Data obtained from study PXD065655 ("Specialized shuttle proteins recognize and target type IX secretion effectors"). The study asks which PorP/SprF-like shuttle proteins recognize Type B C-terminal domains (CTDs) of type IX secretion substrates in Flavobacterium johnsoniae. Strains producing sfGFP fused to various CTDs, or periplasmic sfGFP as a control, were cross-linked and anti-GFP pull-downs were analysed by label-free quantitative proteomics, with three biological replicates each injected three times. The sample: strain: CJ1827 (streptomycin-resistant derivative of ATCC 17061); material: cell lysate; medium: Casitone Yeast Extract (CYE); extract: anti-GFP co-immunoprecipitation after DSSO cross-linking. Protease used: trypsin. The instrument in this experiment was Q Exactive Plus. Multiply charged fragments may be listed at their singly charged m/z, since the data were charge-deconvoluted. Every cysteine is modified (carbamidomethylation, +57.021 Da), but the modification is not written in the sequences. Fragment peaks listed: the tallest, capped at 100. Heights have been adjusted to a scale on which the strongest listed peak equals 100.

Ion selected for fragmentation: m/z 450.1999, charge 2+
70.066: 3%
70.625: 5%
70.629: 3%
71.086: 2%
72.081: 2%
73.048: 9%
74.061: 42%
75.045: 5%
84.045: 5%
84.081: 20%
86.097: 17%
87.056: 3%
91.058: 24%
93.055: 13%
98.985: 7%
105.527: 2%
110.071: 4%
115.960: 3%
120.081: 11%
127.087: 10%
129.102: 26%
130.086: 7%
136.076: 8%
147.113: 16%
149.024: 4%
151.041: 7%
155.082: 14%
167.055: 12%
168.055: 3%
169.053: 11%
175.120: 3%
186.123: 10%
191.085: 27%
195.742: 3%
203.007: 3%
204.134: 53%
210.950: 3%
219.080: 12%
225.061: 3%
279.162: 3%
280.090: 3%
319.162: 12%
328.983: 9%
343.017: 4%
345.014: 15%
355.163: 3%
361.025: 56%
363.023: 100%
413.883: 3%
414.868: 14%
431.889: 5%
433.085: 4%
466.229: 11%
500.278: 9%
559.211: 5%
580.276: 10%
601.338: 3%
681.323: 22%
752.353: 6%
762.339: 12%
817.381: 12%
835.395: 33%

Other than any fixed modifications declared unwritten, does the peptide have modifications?
Yes, modified as follows: oxidation on M1 and deamidation on N6.

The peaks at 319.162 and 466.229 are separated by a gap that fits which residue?
The residue matching the gap of 147.067 is phenylalanine (F), residue mass 147.068.

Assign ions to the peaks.
147.113: y1+ | 204.134: y2+ | 319.162: y3+ | 466.229: y4+ | 580.276: y5+ | 681.323: y6+ | 752.353: y7+ | 219.080: b2+ | 129.102: y1-H2O+ | 130.086: y1-NH3+ | 186.123: y2-H2O+ | 155.082: b2-CH4SO+ | 191.085: a2+ | 74.061: immonium T | 84.081: immonium K-NH3 | 87.056: immonium N | 120.081: immonium F

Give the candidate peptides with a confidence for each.
M[Oxidation]ATNFN[Deamidated]GK - 0.99

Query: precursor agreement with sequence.
The calculated value is m/z 450.2000, and the resulting error is -0.2 ppm.

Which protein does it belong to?
Predicted pyrophosphatase or phosphodiesterase, AlkP superfamily (SAMN05444388_102662, A0A1M5JRF8), residues 141 to 148.

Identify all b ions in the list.
b2.